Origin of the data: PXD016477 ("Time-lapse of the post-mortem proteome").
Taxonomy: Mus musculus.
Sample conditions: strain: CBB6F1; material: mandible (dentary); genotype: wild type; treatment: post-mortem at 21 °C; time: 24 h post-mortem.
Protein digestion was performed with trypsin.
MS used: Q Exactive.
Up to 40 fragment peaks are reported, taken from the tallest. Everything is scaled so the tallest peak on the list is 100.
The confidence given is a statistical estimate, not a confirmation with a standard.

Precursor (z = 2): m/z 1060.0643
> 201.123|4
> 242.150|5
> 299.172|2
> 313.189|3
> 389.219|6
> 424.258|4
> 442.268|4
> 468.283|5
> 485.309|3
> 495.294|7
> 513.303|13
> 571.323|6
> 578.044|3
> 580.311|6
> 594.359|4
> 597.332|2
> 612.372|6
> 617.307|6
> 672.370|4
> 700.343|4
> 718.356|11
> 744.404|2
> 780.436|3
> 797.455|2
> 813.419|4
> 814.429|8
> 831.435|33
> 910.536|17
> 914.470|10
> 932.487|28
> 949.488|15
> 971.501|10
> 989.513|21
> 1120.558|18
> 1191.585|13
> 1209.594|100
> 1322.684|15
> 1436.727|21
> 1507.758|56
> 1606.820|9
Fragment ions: y12 (1209.594), y15 (1507.758), y14 (1436.727), b9 (910.536), y13 (1322.684), y10 (949.488), b5 (513.303), y12-H2O (1191.585), y16 (1606.820), b5-H2O (495.294), int. PYK (389.219), b6 (612.372), int. PYKGGN (617.307), int. LQ (242.150), b4 (442.268), b4-H2O (424.258), b6-H2O (594.359), b2 (201.123), a5 (485.309), int. LQA (313.189), b8-NH3 (780.436), b8 (797.455), int. QAV (299.172)
Possible sequences:
  SLLQAVANLPYKGGNTLTGMA, probability 90%
Monoisotopic mass: 2118.1143 Da
Intensity explained: 64%
Observed mass: 2118.114 Da
Peptide ends: one end was not made by the enzyme